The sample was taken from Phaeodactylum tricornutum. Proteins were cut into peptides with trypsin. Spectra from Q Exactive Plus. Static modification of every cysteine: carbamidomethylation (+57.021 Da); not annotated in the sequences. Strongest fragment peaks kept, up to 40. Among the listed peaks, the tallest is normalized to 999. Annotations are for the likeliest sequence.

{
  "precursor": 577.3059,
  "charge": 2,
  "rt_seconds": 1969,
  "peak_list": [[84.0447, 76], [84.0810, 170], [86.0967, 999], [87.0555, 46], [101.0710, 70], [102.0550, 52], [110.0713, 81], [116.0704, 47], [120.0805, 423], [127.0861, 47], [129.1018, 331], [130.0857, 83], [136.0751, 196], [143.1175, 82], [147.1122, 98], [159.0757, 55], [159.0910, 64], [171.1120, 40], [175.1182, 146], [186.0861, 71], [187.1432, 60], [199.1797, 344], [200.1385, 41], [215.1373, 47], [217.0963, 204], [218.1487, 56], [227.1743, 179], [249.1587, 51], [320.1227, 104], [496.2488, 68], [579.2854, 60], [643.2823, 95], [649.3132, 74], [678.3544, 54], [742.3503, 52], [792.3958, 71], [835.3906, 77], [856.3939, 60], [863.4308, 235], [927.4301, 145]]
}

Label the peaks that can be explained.
mz,ion
175.1182,y1 +R
496.2488,y4 +SAY
643.2823,y5 +M[Oxidation]
742.3503,y6 +V
856.3939,y7 +N
927.4301,y8 +A
227.1743,b2 +LL
579.2854,y5-CH4SO
678.3544,y6-CH4SO
792.3958,y7-CH4SO
863.4308,y8-CH4SO
199.1797,a2
159.0757,internal-SA
186.0861,internal-AN
86.0967,imm. L/I
87.0555,imm. N
136.0751,imm. Y

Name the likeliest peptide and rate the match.
LLANVM[Oxidation]SAYR (prob. 0.99)

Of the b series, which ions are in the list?
b2.

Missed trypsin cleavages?
Zero.

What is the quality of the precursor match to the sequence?
The error is +1.0 ppm, given a calculated m/z of 577.3053.

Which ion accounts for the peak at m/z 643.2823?
What appears at m/z 643.2823 is y5, namely the last 5 residues (MSAYR), charge 1+.